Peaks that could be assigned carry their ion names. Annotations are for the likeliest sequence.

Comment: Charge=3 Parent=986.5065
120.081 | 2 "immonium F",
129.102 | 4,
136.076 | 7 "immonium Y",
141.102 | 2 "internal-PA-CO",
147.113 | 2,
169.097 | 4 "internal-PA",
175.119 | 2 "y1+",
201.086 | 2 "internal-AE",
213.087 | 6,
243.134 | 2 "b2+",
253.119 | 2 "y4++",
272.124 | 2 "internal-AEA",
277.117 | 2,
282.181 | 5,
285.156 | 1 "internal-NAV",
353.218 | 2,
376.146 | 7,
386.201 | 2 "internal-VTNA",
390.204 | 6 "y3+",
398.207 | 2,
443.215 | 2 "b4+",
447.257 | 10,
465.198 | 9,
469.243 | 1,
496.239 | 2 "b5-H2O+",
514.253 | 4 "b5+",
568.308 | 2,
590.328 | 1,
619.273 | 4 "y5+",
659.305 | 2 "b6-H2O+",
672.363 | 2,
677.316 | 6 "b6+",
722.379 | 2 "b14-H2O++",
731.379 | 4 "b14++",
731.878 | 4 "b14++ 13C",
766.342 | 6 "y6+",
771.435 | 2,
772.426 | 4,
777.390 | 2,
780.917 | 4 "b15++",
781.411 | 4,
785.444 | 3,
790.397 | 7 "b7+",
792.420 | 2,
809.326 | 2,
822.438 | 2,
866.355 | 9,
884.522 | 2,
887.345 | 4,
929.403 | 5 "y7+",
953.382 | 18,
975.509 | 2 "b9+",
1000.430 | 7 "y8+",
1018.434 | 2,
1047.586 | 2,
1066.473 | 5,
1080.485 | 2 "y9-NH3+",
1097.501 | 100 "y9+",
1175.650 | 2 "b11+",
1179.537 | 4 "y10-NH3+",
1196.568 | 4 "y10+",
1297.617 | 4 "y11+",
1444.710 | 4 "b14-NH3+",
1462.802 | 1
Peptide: EIAEAYLGKTVTNAVVTVPAYFNDSQR isolated at M+1 (probable)
Modified residues: none
Elemental formula: C132H206N34O43
Calculated mass: 2955.4978 Da
Cleavages seen: 19 of 26
Source protein: Heat shock cognate 71 kDa protein (HSPA8, P11142)
Taxon: Homo sapiens
Measured neutral mass: 2956.498 Da (M+1 peak)
Order not fixed by the main ion series: E1-I2, A3-E4, G8-K9, T10-V11, T12-A14, S25-Q26

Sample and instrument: The sample analysed here came from Homo sapiens. For digestion, trypsin was used. Frag. method: HCD.